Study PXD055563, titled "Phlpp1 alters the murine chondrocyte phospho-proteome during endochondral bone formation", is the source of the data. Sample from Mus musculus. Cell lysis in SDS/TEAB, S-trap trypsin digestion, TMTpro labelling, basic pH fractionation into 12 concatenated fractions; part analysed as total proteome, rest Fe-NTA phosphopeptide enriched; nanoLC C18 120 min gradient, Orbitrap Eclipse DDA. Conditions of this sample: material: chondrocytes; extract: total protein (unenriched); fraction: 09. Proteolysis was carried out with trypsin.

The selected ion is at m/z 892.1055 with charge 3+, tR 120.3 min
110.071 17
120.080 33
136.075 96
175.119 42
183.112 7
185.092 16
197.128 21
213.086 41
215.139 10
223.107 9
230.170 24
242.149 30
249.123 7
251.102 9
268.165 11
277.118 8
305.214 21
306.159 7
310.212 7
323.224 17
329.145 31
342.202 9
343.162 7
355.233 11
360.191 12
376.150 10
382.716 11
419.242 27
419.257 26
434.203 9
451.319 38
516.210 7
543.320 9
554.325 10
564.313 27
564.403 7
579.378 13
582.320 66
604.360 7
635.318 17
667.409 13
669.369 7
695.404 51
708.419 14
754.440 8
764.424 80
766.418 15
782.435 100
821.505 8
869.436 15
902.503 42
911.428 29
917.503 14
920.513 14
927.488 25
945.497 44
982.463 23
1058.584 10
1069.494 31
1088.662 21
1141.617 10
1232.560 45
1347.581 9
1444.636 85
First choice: [TMTpro]-NYLSYLTAPDYSAFETDIMR, probability 99%
Mods: a TMTpro tag on the N-terminus; Intensity explained: 72%; From protein: Pre-mRNA-splicing factor SPF27 (Bcas2, Q9D287); Protein positions: 48-67; Taxon: Mus musculus
Fragment matches:
y(1): 175.119
y(2): 306.159
y(3): 419.242
y(5): 635.318
y(7): 911.428
y(8): 982.463
y(9): 1069.494
y(10): 1232.560
y(11): 1347.581
y(12): 1444.636
b(1): 419.257
b(2): 582.320
b(3): 695.404
b(4): 782.435
b(5): 945.497
b(6): 1058.584
b(2)-H2O: 564.313
b(4)-H2O: 764.424
b(5)-H2O: 927.488
b(7)-H2O: 1141.617
a(2): 554.325
a(3): 667.409
a(4): 754.440
a(5): 917.503
int(PD-CO): 185.092
int(LT-H2O): 197.128
int(PD): 213.086
int(LT): 215.139
int(SY-CO): 223.107
int(FE-CO): 249.123
int(SY): 251.102
int(FE): 277.118
int(PDY): 376.150
Imm-F: 120.080
Imm-Y: 136.075
cleaved tag: 305.214